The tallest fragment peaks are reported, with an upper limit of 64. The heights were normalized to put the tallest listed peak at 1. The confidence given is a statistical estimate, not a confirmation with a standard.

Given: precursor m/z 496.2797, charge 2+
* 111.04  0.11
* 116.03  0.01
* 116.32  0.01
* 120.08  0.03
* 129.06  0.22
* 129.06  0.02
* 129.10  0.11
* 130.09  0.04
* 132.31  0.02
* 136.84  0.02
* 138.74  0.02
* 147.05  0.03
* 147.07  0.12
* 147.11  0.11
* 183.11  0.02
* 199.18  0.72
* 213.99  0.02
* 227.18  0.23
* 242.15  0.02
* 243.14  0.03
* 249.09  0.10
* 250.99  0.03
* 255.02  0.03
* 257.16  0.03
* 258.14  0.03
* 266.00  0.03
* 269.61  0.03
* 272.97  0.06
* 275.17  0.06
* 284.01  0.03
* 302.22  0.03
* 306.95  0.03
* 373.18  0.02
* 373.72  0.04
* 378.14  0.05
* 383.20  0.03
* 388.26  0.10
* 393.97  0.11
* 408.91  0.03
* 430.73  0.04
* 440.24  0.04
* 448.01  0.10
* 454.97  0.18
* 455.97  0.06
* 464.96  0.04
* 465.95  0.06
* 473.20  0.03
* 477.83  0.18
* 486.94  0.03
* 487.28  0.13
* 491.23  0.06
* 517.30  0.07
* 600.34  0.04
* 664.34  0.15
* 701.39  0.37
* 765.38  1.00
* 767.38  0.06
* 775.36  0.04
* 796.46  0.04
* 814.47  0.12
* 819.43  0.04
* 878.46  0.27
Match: ILTM[+15.9949]ELQK
P(correct): 99%
Chemical formula: C43H78N10O14S
Theoretical neutral mass: 990.5420 Da
Intensity explained: 65%
Source protein: Synaptonemal complex protein 1 (SYCP1, Q15431)
Location: 407-414
Species: Homo sapiens
Precursor neutral mass: 990.545 Da
Fragment ions: y1-H2O at 129.10, y1-NH3 at 130.09, y1 at 147.11, a2 at 199.18, b2 at 227.18, internal LQ at 242.15, internal EL at 243.14, internal TM[+15.9949] at 249.09, y2-H2O at 257.16, y2-NH3 at 258.14, y2 at 275.17, internal TM[+15.9949]E at 378.14, y6++ at 383.20, y3 at 388.26, y7-H2O++ at 430.73, precursor-H2O++ at 487.28, y4 at 517.30, y5-CH4SO at 600.34, y5 at 664.34, y6-CH4SO at 701.39, y6 at 765.38, y7-CH4SO at 814.47, y7 at 878.46

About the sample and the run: Taxonomy: Homo sapiens. Digestion was done with trypsin. The experiment used HCD for fragmentation.